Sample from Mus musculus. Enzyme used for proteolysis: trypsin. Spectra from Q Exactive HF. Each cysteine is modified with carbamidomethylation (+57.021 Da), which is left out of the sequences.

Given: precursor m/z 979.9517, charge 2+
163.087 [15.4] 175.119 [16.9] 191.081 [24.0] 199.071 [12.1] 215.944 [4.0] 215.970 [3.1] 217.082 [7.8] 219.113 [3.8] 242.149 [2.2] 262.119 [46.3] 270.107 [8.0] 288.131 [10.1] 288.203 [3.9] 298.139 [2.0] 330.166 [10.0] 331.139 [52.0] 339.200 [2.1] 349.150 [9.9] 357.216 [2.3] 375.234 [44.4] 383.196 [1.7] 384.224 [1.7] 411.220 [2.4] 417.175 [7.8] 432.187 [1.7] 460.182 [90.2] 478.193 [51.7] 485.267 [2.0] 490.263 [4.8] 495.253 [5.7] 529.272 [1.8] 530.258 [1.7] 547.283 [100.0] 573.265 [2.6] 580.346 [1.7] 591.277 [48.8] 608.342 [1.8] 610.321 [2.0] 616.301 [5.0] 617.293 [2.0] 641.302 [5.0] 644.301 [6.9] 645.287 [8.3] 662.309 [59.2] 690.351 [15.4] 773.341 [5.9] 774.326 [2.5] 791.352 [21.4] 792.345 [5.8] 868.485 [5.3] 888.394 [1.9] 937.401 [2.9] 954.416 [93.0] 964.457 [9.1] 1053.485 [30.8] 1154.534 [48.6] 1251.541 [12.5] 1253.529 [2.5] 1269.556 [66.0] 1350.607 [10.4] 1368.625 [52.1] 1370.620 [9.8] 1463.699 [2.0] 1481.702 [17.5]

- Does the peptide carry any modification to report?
  Yes. Mods: carbamylation on the N-terminus.

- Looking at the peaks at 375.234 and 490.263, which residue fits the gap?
  Observed 115.029, residue mass 115.027, matched to aspartate (D).

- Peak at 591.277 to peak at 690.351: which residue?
  A gap of 99.074 fits valine (V), residue mass 99.068.

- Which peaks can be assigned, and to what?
  175.119	y1
288.203	y2
375.234	y3
490.263	y4
547.283	y5
662.309	y6
791.352	y7
954.416	y8
1053.485	y9
1154.534	y10
1269.556	y11
1368.625	y12
1481.702	y13
191.081	b1
262.119	b2
349.150	b3
478.193	b4
591.277	b5
690.351	b6
529.272	y5-H2O
530.258	y5-NH3
644.301	y6-H2O
645.287	y6-NH3
773.341	y7-H2O
774.326	y7-NH3
1251.541	y11-H2O
1350.607	y12-H2O
1463.699	y13-H2O
331.139	b3-H2O
460.182	b4-H2O
573.265	b5-H2O
163.087	a1
199.071	internal SE-H2O
217.082	internal SE
330.166	internal SEI

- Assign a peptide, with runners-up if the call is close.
  [Carbamyl]-FASEIVDTVYEDGDSIR (strong, 90%)